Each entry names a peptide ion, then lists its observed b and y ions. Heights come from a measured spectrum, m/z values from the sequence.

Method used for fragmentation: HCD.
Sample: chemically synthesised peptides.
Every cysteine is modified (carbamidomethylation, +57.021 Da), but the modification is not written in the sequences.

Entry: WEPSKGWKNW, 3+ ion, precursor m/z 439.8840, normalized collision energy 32
(205.097,637) <y1+>
(316.129,293) <b2+>
(319.140,448) <y2+>
(409.719,207) <y6++>
(447.235,500) <y3+>
(453.235,172) <y7++>
(501.761,999) <y8++>
(557.277,362) <b9++>
(633.314,103) <y4+>
(690.336,500) <y5+>
(818.431,310) <y6+>
(905.463,448) <y7+>

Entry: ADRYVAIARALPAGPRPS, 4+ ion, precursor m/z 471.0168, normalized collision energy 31
(106.050,30) <y1+>
(203.103,120) <y2+>
(228.632,90) <y4++>
(257.143,40) <y5++>
(303.156,10) <b5++>
(338.674,10) <b6++>
(341.188,60) <y7++>
(343.172,20) <b3+>
(359.204,40) <y3+>
(363.205,40) <b10+++>
(400.900,10) <b11+++>
(456.257,270) <y4+>
(506.236,30) <b4+>
(508.785,60) <b9++>
(513.278,410) <y5+>
(544.304,290) <b10++>
(546.817,110) <y11++>
(584.315,190) <y6+>
(600.846,999) <b11++>
(603.359,130) <y12++>
(604.008,20) <y17+++>
(605.304,50) <b5+>
(638.878,150) <y13++>
(676.341,70) <b6+>
(681.368,50) <y7+>
(684.891,80) <b13++>
(713.402,80) <b14++>

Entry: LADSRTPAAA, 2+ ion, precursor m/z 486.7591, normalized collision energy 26
(161.092,250) <y2+>
(185.128,360) <b2+>
(300.155,70) <b3+>
(322.672,30) <b6++>
(329.182,80) <y4+>
(371.198,30) <b7++>
(406.717,240) <b8++>
(430.217,30) <y9++>
(442.235,200) <b9++>
(543.289,40) <b5+>
(586.331,30) <y6+>
(644.336,130) <b6+>
(673.363,210) <y7+>
(741.389,10) <b7+>
(788.390,999) <y8+>
(812.426,519) <b8+>
(859.427,450) <y9+>
(883.463,150) <b9+>

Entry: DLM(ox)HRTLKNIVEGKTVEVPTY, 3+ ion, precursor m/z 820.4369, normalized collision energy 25
(182.081,70) <y1+>
(229.118,23) <b2+>
(283.129,93) <y2+>
(380.182,999) <y3+>
(479.250,46) <y4+>
(506.274,70) <b8++>
(563.295,46) <b9++>
(619.837,116) <b10++>
(669.372,116) <b11++>
(733.893,70) <b12++>
(826.451,23) <b14++>
(926.509,46) <b16++>
(991.030,70) <b17++>
(1040.565,627) <b18++>
(1042.579,46) <y18++>
(1122.568,23) <y10+>

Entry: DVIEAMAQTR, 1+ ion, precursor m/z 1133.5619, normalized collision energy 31
(175.119,480) <y1+>
(215.103,90) <b2+>
(276.167,90) <y2+>
(328.187,200) <b3+>
(404.225,80) <y3+>
(457.229,280) <b4+>
(475.262,90) <y4+>
(528.266,649) <b5+>
(606.303,60) <y5+>
(659.307,250) <b6+>
(677.340,839) <y6+>
(730.344,240) <b7+>
(806.383,50) <y7+>
(919.467,40) <y8+>
(959.450,40) <b9+>
(1018.535,999) <y9+>

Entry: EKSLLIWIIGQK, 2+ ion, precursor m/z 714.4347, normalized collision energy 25
(147.113,110) <y1+>
(258.145,240) <b2+>
(275.171,40) <y2+>
(332.193,390) <y3+>
(345.177,170) <b3+>
(445.277,270) <y4+>
(458.261,150) <b4+>
(558.361,240) <y5+>
(571.345,210) <b5+>
(649.913,220) <y11++>
(684.429,270) <b6+>
(744.440,999) <y6+>
(857.524,889) <y7+>
(870.508,80) <b7+>
(970.608,569) <y8+>
(983.592,90) <b8+>
(1083.693,260) <y9+>
(1096.677,120) <b9+>
(1153.698,50) <b10+>
(1170.724,919) <y10+>
(1281.757,40) <b11+>

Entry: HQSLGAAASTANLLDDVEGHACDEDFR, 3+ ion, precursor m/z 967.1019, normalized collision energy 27
(175.119,77) <y1+>
(266.125,845) <b2+>
(322.187,999) <y2+>
(353.157,154) <b3+>
(466.241,154) <b4+>
(553.720,154) <y9++>
(555.270,77) <b12++>
(566.257,154) <y4+>
(594.299,154) <b6+>
(611.812,154) <b13++>
(665.337,154) <b7+>
(667.775,154) <y11++>
(736.374,230) <b8+>
(823.406,77) <b9+>
(841.315,154) <y6+>
(912.352,307) <y7+>
(924.453,154) <b10+>
(994.477,77) <b20++>
(995.490,154) <b11+>
(1049.411,77) <y8+>
(1082.466,77) <y19++>
(1106.432,230) <y9+>
(1109.533,154) <b12+>
(1117.985,154) <y20++>
(1153.503,154) <y21++>
(1217.532,230) <y23++>
(1222.617,77) <b13+>
(1235.475,230) <y10+>
(1289.559,230) <b25++>
(1317.590,307) <y25++>
(1449.570,77) <y12+>
(1564.597,154) <y13+>